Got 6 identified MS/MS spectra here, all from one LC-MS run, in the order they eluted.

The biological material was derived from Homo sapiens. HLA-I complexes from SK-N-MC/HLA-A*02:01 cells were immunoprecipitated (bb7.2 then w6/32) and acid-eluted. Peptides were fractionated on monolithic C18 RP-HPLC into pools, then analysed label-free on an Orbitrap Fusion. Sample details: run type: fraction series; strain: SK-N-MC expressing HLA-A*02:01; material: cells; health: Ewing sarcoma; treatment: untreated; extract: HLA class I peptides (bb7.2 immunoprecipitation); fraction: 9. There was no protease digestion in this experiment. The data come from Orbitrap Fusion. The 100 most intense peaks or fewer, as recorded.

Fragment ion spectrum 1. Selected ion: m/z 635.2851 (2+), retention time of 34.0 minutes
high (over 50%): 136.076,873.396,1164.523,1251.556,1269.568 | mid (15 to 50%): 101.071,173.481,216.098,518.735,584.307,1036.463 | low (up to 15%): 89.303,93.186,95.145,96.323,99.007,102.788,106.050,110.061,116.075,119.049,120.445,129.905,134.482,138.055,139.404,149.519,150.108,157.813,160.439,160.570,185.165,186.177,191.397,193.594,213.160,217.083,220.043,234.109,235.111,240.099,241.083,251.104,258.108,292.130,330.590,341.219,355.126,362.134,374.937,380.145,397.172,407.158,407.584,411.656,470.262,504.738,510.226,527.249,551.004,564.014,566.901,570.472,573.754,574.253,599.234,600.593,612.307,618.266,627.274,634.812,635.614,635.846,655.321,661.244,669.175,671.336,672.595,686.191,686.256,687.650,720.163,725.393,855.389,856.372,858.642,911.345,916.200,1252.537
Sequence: VLQENSSDYQS
Probability: 0.99
Elemental formula: C52H80N14O23; Cleavages seen: 8 of 10; Observed mass: 1268.556 Da
Assignments: y1+ (106.05), y2+ (234.11), y3+ (397.17), y5+ (599.23), y6+ (686.26), b2+ (213.16), b3+ (341.22), b4+ (470.26), b5+ (584.31), b6+ (671.34), b8+ (873.40), b9+ (1036.46), b10+ (1164.52), y2-H2O+ (216.10), y2-NH3+ (217.08), y3-NH3+ (380.15), y8-H2O+ (911.35), b8-H2O+ (855.39), b8-NH3+ (856.37), a2+ (185.17), precursor+ (1269.57), int(QE-H2O) (240.10), int(QE) (258.11), int(YQ) (292.13), int(DYQ) (407.16), imm. Q (101.07), imm. Y (136.08), y2+ M+1 (235.11)

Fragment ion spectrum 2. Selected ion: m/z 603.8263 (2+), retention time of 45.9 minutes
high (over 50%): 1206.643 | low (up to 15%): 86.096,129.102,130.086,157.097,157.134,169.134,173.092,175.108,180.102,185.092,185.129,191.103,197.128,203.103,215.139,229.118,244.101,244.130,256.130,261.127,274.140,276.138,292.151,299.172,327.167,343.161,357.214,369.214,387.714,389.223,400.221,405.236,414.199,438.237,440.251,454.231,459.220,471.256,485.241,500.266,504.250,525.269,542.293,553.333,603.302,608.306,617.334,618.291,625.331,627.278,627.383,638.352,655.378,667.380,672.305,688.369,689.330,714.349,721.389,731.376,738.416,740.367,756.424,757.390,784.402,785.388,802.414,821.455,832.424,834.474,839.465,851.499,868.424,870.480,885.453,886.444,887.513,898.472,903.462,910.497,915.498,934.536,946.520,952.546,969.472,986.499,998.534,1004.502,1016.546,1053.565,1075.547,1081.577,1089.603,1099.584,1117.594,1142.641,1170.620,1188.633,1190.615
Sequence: LM(+15.99)KDLNAITTA
Probability: 0.99
Elemental formula: C51H91N13O18S; Cleavages seen: 9 of 10; Observed mass: 1205.638 Da
Assignments: y2+ (191.10), y3+ (292.15), y4+ (405.24), y9+ (946.52), b2+ (261.13), b3+ (389.22), b4+ (504.25), b5+ (617.33), b6+ (731.38), b7+ (802.41), b8+ (915.50), b9+ (1016.55), b10+ (1117.59), y2-H2O+ (173.09), y3-H2O+ (274.14), y10-H2O+ (1075.55), b2-CH4SO+ (197.13), b4-CH4SO+ (440.25), b5-CH4SO+ (553.33), b6-CH4SO+ (667.38), b6-NH3+ (714.35), b7-CH4SO+ (738.42), b7-H2O+ (784.40), b7-NH3+ (785.39), b8-CH4SO+ (851.50), b8-NH3+ (898.47), b9-CH4SO+ (952.55), b9-H2O+ (998.53), b9-NH3++ (500.27), b10-H2O+ (1099.58), a10+ (1089.60), precursor+ (1206.64), int(LNA) (299.17), int(DLN) (343.16), int(KDL) (357.21), int(NAIT) (400.22), int(DLNA) (414.20), int(KDLN) (471.26), imm. L/I (86.10)

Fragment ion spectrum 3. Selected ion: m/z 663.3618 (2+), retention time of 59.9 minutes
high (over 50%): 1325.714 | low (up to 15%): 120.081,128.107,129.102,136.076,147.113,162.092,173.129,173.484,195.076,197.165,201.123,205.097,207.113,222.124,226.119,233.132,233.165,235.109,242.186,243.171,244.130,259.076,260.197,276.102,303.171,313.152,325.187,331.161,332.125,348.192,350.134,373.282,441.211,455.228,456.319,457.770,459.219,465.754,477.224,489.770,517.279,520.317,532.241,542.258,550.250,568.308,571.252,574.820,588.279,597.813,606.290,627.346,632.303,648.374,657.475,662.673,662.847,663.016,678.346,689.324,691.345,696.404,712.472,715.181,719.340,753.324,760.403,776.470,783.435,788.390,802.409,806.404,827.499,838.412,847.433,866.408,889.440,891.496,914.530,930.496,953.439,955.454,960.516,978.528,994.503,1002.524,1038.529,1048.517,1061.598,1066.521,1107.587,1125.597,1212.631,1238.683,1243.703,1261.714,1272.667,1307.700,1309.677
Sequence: SLFSDKQM(+15.99)IKL
Probability: 0.90
Elemental formula: C59H100N14O18S; Cleavages seen: 10 of 10; Observed mass: 1324.709 Da
Assignments: y2+ (260.20), y3+ (373.28), y4+ (520.32), y5+ (648.37), y6+ (776.47), y7+ (891.50), y8+ (978.53), y8++ (489.77), y9+ (1125.60), y10+ (1238.68), b2+ (201.12), b3+ (348.19), b5+ (550.25), b6+ (678.35), b7+ (806.40), b8+ (953.44), b8++ (477.22), b9+ (1066.52), b10++ (597.81), y2-H2O+ (242.19), y2-NH3+ (243.17), y4-CH4SO+ (456.32), y6-CH4SO+ (712.47), y7-CH4SO+ (827.50), y8-CH4SO+ (914.53), y8-H2O+ (960.52), y8-CH4SO++ (457.77), y9-CH4SO+ (1061.60), y9-H2O+ (1107.59), b5-H2O+ (532.24), b6-NH3++ (331.16), b7-H2O+ (788.39), b8-CH4SO+ (889.44), b9-CH4SO+ (1002.52), b9-H2O+ (1048.52), a2+ (173.13), a9+ (1038.53), precursor+ (1325.71), imm. F (120.08)

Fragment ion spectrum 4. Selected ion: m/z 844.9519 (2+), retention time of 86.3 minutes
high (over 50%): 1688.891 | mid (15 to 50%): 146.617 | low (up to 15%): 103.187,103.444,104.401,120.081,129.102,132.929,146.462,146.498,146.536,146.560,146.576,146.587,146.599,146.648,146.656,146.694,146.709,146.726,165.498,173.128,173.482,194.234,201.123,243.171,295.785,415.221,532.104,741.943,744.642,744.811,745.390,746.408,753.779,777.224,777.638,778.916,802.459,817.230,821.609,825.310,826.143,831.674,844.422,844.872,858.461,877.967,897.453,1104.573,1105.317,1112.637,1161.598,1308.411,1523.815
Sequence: SLVDLGPPLM(+15.99)EKQVF
Probability: 0.90
Elemental formula: C77H125N17O23S; Cleavages seen: 5 of 14; Observed mass: 1687.889 Da
Assignments: y9+ (1104.57), y10+ (1161.60), b2+ (201.12), b4+ (415.22), b14+ (1523.82), a2+ (173.13), precursor+ (1688.89), imm. F (120.08)

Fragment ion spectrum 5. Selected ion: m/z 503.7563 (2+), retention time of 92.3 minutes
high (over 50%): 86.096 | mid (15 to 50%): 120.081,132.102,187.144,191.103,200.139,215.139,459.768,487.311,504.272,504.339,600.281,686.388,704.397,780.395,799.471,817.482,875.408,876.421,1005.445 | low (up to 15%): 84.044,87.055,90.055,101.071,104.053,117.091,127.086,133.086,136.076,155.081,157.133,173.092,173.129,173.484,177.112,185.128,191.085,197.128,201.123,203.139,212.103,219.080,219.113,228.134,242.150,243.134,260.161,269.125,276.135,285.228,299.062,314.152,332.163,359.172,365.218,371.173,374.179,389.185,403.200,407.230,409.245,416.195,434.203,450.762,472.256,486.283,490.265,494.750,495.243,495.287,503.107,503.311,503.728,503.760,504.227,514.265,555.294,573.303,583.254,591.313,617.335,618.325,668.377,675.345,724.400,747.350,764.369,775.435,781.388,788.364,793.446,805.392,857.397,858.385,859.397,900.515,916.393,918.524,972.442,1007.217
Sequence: MSIGPNFQL
Probability: 0.99
Elemental formula: C45H71N11O13S; Cleavages seen: 6 of 8; Observed mass: 1005.498 Da
Assignments: y1+ (132.10), y2+ (260.16), y3+ (407.23), y5+ (618.33), y6+ (675.35), b2+ (219.08), b3+ (332.16), b4+ (389.19), b6+ (600.28), b7+ (747.35), b8+ (875.41), y2-H2O+ (242.15), y2-NH3+ (243.13), b3-H2O+ (314.15), b4-H2O+ (371.17), b6-NH3+ (583.25), b8-H2O+ (857.40), b8-NH3+ (858.39), a2+ (191.09), precursor-H2O++ (494.75), precursor-NH3++ (495.24), int(GPN) (269.13), int(PNF) (359.17), int(GPNF) (416.20), imm. Q-NH3 (84.04), imm. L/I (86.10), imm. N (87.06), imm. Q (101.07), imm. M (104.05), imm. F (120.08)
Probable second peptide in the scan: TIFAGTLITA/2 at m/z 504.29, with y1+ (90.06), y2+ (191.10), b2+ (215.14), b5+ (490.27), b6+ (591.31), b7+ (704.40), y8+ (793.45), b8+ (817.48), b9+ (918.52)

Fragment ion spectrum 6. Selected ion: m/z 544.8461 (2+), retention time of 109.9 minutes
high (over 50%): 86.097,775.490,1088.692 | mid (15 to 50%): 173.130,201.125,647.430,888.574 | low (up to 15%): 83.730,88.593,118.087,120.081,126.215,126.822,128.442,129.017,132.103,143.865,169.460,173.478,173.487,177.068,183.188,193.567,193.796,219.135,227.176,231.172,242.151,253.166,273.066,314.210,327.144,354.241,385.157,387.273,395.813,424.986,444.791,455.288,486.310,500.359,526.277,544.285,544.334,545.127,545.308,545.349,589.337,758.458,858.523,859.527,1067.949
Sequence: SLLQFLRLV
Probability: 0.99
Elemental formula: C52H89N13O12; Cleavages seen: 7 of 8; Observed mass: 1087.678 Da
Assignments: y1+ (118.09), y2+ (231.17), y3+ (387.27), y4+ (500.36), y5+ (647.43), y6+ (775.49), y7+ (888.57), y7++ (444.79), b2+ (201.13), b3+ (314.21), b5+ (589.34), b7+ (858.52), b8++ (486.31), y6-NH3+ (758.46), a2+ (173.13), precursor+ (1088.69), int(LL) (227.18), int(LQ) (242.15), imm. L/I (86.10), imm. F (120.08), b7+ M+1 (859.53)